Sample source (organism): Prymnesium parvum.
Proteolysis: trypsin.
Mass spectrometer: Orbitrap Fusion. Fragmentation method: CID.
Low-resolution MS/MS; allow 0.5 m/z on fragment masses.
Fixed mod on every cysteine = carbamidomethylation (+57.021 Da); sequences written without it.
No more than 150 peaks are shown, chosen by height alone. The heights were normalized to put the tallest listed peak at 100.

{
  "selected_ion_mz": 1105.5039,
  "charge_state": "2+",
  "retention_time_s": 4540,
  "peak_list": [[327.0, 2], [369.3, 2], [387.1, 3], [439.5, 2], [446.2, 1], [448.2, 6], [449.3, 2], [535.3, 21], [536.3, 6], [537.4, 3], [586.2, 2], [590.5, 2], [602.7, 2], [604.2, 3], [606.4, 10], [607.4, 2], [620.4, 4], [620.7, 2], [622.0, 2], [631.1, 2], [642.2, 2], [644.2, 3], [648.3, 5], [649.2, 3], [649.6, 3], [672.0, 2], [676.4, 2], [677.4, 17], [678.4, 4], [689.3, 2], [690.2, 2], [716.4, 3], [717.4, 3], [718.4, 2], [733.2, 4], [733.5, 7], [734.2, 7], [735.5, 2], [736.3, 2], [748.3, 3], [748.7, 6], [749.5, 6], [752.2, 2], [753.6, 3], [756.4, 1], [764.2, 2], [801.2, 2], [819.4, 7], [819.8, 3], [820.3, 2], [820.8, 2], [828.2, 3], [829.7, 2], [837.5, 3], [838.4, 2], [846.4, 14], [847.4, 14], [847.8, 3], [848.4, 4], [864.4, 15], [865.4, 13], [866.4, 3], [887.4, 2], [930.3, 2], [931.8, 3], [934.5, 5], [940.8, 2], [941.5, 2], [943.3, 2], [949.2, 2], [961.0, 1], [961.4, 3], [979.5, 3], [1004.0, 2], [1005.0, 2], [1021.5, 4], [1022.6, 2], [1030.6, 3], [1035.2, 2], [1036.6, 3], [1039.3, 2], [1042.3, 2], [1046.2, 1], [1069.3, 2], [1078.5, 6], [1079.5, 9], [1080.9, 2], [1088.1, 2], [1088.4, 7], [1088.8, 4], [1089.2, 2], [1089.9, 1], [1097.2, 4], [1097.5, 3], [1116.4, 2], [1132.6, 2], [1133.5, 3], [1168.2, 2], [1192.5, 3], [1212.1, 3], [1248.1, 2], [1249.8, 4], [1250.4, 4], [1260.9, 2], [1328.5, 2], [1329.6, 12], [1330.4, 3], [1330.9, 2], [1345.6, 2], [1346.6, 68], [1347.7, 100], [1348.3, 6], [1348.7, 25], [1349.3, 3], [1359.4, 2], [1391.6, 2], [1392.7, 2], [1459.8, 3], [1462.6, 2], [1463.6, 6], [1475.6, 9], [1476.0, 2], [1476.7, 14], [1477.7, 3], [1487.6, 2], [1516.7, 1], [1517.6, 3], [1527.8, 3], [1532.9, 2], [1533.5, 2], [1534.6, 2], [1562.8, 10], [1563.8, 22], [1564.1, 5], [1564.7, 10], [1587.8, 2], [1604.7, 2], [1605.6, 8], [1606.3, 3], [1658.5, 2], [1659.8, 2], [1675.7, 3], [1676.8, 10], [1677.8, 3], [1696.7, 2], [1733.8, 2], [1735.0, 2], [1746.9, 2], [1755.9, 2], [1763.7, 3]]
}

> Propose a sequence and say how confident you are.
LGCFGLSEPGNGSDAAAASTTAR
How sure: 0.99

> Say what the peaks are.
1346.6: y15
535.3: y5 or b5
677.4: y7
864.4: b8
847.4: b8-NH3
846.4: b8-H2O
1329.6: y15-NH3
1562.8: y17
606.4: y6
1475.6: y16
819.4: y9
1078.5: y12
448.2: y4
648.3: b6
934.5: y10
620.4: a6
678.4: y7 13C
1021.5: y11
1330.4: y15-NH3 13C
1192.5: y13
649.2: b6 13C
1132.6: b11
1391.6: b14
1392.7: b14 13C
449.3: y4 13C
607.4: y6 13C
1022.6: y11 13C